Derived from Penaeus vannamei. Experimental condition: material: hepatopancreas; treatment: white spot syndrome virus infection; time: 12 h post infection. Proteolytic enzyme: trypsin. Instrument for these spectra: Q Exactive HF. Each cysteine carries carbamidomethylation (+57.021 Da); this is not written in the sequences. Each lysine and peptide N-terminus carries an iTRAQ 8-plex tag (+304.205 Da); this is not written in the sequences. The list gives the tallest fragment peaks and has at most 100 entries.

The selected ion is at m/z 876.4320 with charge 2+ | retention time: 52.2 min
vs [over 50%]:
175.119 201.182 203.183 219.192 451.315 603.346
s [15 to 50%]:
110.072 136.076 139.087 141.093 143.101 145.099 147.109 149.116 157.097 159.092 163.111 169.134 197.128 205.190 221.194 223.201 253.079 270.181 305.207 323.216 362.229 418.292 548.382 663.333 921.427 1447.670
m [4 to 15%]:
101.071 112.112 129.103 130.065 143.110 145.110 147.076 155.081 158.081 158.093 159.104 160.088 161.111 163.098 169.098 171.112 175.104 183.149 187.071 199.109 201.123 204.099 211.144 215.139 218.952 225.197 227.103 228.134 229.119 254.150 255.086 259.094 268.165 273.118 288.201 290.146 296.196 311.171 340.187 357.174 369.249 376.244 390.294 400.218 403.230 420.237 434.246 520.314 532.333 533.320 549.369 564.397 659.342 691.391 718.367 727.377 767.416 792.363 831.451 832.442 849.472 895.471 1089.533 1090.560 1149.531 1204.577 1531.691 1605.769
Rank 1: GWDEELDTVLDR [90%]
PTMs: only the fixed ones
Chemical formula: C69[13C]7H118N19[15N]O27
Theoretical neutral mass: 1750.8680 Da
Precursor mass error: -10.6 ppm
Explained intensity: 19%
Bonds covered: 9 of 11
Source protein: Protein containing Polysaccharide lyase family 8, central (C7M84_023749, A0A3R7QLT7)
Position in protein: 22-33
Order taken from the database: T8-V9
Peaks accounted for: y1 (175.12), y5 (603.35), b1 (362.23), Imm-W (159.09), b3 (663.33), b5 (921.43), y9 (1089.53), b7 (1149.53), a2 (520.31), y10 (1204.58), y6 (718.37), y7 (831.45), y2-NH3 (273.12), y1-NH3 (158.09), y2 (290.15), y3 (403.23)